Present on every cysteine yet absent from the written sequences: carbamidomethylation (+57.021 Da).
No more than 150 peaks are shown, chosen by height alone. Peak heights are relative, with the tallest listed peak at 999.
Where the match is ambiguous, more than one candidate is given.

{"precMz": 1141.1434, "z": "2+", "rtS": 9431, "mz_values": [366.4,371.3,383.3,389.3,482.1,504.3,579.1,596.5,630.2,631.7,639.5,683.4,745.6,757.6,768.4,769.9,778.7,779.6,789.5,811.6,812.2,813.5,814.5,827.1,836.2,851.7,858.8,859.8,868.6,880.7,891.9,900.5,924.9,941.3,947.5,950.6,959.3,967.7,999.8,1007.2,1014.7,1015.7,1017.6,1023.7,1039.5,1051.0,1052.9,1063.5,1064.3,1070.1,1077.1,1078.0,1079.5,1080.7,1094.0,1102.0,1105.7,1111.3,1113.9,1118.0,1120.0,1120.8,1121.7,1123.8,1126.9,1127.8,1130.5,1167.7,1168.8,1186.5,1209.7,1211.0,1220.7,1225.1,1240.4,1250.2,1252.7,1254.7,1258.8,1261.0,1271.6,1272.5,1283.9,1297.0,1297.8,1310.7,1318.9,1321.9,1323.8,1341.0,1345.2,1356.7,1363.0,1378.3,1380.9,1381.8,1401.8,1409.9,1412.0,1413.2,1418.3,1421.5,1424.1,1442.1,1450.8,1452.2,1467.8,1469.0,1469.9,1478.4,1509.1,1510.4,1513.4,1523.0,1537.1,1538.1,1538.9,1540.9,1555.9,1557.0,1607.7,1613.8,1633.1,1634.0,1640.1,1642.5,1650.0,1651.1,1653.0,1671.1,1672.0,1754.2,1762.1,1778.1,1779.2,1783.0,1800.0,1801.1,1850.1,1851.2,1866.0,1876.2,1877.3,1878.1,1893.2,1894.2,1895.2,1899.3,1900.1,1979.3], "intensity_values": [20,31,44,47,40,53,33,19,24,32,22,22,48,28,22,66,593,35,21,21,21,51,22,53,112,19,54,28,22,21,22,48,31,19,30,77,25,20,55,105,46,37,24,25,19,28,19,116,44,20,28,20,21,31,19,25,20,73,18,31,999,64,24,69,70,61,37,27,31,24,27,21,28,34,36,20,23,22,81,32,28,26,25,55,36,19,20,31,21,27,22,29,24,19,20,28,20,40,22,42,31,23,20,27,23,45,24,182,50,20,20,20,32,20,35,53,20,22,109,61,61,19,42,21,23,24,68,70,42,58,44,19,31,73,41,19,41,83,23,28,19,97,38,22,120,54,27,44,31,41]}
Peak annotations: y3 +ELK (389.3), y4 +D (504.3), y8 (1014.7), y10 +LM (1258.8), y12 +PL (1469.0), y13 +S (1555.9), y13++ (778.7), y14 +D (1671.1), y14++ (836.2), y15 +E (1800.0), y18++ +IIV (1063.5), b3 +[+43.0058]-LII (383.3), b7 (813.5), b9 +PL (1023.7), b13 (1537.1), b14 +L (1650.0), b15 +Q (1778.1), b16 +D (1893.2), y3-H2O (371.3), y14-H2O (1653.0), b14-NH3 (1633.1), b16-NH3 (1876.2), b7 M+1 (814.5), y8 M+1 (1015.7), y12 M+1 (1469.9), y13 M+1 (1557.0), b14-NH3 M+1 (1634.0), b14 M+1 (1651.1), y14 M+1 (1672.0), b15 M+1 (1779.2), b16-NH3 M+1 (1877.3), b16 M+1 (1894.2)
Best match: [+43.0058]-LIIVEDSPLLMRLLQDELK
Match confidence: 90%
Calculated mass: 2280.2763 Da
Share of listed intensity explained: 35%
Backbone bonds with an ion: 12 of 18
Protein: Chemotaxis protein CheV (cheV, P37599)
Position in protein: 177-195
Species: Bacillus subtilis
Neutral mass: 2280.272 Da
Residues whose order the peaks leave open: P8-L9, L10-M11, R12-L13, E17-K19

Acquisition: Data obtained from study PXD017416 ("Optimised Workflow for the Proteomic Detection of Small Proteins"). This one is from Bacillus subtilis subsp. subtilis str. 168. The protease used was trypsin. Fragmentation used: CID. Fragments were measured at unit resolution, so match them within 0.5 m/z.